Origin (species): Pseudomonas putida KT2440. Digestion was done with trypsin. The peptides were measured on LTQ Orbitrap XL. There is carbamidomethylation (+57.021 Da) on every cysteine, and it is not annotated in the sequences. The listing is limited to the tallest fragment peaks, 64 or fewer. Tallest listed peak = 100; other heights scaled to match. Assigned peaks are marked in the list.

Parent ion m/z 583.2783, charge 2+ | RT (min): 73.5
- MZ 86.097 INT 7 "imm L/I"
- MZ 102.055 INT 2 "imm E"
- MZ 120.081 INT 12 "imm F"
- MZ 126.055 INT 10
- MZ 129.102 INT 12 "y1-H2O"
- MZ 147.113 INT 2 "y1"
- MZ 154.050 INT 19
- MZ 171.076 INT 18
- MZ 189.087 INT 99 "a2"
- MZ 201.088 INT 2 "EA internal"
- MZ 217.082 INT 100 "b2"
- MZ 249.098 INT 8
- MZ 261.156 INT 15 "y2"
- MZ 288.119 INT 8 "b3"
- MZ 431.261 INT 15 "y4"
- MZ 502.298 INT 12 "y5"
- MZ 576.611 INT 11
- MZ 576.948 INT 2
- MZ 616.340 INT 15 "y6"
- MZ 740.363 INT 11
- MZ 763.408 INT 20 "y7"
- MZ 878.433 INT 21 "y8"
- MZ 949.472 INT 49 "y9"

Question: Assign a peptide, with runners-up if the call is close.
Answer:
- SEADFNAGLNK	99%

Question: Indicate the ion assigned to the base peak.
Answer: m/z 217.082 is assigned as b2, that is, the first 2 residues (SE), charge 1+.